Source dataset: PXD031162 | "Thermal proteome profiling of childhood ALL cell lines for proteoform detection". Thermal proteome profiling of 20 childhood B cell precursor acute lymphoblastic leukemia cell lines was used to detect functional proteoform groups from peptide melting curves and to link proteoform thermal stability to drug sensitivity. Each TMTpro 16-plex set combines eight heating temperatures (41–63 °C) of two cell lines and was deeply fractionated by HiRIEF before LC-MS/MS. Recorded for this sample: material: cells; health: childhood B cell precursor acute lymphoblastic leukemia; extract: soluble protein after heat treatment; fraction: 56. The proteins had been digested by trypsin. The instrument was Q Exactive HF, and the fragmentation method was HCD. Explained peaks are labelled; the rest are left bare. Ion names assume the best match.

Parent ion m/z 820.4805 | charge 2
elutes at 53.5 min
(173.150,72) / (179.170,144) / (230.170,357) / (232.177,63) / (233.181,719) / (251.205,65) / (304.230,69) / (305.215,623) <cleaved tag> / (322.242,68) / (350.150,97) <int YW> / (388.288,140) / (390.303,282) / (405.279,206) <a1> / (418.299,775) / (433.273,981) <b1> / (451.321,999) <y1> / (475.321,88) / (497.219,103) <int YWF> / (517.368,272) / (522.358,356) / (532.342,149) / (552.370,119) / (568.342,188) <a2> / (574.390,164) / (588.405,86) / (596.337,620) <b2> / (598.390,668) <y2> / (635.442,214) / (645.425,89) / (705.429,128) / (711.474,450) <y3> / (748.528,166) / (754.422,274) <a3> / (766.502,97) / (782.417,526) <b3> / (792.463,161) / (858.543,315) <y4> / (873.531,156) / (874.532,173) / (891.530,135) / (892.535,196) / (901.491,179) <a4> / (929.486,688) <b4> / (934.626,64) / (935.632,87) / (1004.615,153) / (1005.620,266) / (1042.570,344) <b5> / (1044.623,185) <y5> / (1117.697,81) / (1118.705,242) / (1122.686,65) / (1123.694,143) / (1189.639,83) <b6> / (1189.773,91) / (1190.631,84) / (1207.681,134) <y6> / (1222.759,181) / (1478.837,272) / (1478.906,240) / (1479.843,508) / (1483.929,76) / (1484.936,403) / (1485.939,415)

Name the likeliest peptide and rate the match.
- (+304.21)-QYWFIFK(+304.21) [99%]